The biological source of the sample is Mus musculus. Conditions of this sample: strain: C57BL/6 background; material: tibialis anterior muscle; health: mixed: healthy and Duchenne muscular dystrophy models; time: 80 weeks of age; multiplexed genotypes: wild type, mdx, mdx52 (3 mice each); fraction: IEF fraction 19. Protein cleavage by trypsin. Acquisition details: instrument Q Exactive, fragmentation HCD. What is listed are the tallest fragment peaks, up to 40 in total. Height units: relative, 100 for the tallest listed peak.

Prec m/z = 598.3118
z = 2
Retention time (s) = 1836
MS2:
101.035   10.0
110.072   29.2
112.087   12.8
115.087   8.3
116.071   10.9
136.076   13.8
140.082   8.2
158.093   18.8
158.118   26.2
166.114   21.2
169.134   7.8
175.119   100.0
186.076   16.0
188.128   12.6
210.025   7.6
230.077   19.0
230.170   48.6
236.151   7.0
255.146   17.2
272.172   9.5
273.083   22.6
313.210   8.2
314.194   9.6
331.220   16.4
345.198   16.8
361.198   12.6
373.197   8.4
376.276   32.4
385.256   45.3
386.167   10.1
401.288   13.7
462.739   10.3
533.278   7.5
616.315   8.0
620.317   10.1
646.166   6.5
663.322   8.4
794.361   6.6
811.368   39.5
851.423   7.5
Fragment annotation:
- 112.087: R-NH3 immonium
- 136.076: Y immonium
- 158.093: y1-NH3+
- 175.119: y1+
- 230.170: cleaved tag
- 255.146: y2-NH3+
- 272.172: y2+
- 345.198: b1+
- 385.256: y3+
- 533.278: b3+
- 811.368: b5+
- 851.423: y7+
What it could be:
  (tmt)-DSTYDLPR (99%)
Formula: C49[13C]4H83N12[15N]O18 | Theoretical neutral mass: 1194.6084 Da | Mass error: +0.6 ppm | Share of listed intensity explained: 48% | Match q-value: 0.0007 | Source protein: GRB2-associated-binding protein 2 (Gab2, Q9Z1S8) | Protein positions: 260-267 | Species: Mus musculus | Neutral mass: 1194.609 Da | Order not fixed by the main ion series: S2-T3, Y4-D5